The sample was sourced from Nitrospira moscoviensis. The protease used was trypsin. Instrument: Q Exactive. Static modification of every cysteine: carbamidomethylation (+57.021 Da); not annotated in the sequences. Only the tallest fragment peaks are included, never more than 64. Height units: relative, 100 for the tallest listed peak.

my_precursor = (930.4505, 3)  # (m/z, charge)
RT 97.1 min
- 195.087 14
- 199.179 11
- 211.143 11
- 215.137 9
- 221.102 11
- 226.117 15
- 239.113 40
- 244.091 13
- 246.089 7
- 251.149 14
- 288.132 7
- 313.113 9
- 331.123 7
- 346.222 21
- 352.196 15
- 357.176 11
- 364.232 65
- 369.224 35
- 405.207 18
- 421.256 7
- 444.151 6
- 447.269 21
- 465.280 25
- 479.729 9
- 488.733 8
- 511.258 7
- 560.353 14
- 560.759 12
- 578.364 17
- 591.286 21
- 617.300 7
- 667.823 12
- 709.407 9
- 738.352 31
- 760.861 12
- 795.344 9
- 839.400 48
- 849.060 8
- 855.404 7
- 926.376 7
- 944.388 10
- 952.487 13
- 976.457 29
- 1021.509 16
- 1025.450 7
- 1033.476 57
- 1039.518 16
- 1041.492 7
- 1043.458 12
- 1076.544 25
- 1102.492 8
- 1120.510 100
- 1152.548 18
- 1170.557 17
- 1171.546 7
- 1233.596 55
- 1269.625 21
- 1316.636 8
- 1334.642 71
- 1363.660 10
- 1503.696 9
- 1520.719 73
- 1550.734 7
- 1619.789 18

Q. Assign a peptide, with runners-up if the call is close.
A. LLHTLMNESMVWTLSGHTFWTER
Conf.: near certain
Alternative assignments: none found

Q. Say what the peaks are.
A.
internal GH 195.087
a2 199.179
internal TL 215.137
internal HT-H2O 221.102
internal HT 239.113
internal NE 244.091
internal MN 246.089
internal LH 251.149
internal WT 288.132
internal NES-H2O 313.113
internal NES 331.123
b3-H2O 346.222
internal LHT 352.196
b3 364.232
y3 405.207
b4-H2O 447.269
b4 465.280
y7-H2O²⁺ 479.729
y7²⁺ 488.733
b9-H2O²⁺ 511.258
b5-H2O 560.353
y9²⁺ 560.759
b5 578.364
y4 591.286
y10²⁺ 617.300
y11²⁺ 667.823
b6 709.407
y5 738.352
y12²⁺ 760.861
y6 839.400
b8 952.487
y7 976.457
b9-H2O 1021.509
y8 1033.476
b9 1039.518
y9-H2O 1102.492
y9 1120.510
b10-H2O 1152.548
b10 1170.557
y10 1233.596
b11 1269.625
y11-H2O 1316.636
y11 1334.642
y12-NH3 1503.696
y12 1520.719
y13 1619.789

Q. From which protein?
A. Plastocyanin-like domain-containing protein (NITMOv2_3660, A0A0K2GHG0), residues 1115 to 1137.